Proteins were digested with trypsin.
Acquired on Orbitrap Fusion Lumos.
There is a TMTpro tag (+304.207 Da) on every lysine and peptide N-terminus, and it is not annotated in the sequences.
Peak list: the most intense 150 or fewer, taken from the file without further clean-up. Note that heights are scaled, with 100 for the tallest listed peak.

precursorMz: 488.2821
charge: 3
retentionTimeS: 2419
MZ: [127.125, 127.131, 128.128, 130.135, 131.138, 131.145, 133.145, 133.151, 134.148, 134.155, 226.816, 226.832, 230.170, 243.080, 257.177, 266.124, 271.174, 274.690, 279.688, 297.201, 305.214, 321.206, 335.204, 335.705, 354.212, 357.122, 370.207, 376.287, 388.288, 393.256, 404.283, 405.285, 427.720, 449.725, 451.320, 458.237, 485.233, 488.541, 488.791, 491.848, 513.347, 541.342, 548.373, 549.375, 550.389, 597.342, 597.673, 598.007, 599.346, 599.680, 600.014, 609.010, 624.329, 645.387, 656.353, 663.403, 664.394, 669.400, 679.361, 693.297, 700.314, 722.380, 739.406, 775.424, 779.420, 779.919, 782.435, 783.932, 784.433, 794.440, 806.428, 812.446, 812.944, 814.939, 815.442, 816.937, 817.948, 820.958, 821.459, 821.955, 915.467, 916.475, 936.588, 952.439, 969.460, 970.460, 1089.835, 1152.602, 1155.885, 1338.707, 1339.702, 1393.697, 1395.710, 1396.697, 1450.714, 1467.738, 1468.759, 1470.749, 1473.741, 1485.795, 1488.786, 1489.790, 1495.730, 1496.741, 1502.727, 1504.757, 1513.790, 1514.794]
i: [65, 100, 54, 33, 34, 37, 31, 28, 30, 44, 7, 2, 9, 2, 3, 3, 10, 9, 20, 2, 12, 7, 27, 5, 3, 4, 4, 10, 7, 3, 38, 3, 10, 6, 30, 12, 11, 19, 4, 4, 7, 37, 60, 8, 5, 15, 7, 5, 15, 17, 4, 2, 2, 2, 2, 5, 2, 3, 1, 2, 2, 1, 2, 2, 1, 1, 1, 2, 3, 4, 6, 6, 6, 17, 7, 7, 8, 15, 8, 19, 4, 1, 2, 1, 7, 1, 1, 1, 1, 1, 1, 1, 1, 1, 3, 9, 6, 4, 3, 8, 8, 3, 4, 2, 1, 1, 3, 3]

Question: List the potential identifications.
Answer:
  VHQMDPK (0.99)

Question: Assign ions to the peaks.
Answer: 127.13 (tag reporter), 127.13 (tag reporter), 128.13 (tag reporter), 130.14 (tag reporter), 131.14 (tag reporter), 131.15 (tag reporter), 133.15 (tag reporter), 133.15 (tag reporter), 134.15 (tag reporter), 134.16 (tag reporter), 266.12 (int HQ), 271.17 (b2²⁺), 274.69 (y2²⁺), 305.21 (tag ion), 335.20 (b3²⁺), 335.71 (b3²⁺ M+1), 376.29 (a1), 404.28 (b1), 405.29 (b1 M+1), 449.73 (b5-NH3²⁺), 451.32 (y1), 458.24 (b5²⁺), 513.35 (a2), 541.34 (b2), 548.37 (y2), 549.38 (y2 M+1), 645.39 (y3-H2O), 663.40 (y3), 669.40 (b3), 782.44 (b4-H2O), 794.44 (y4), 915.47 (b5), 916.48 (b5 M+1)

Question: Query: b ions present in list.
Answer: b1, b2, b3 and b5.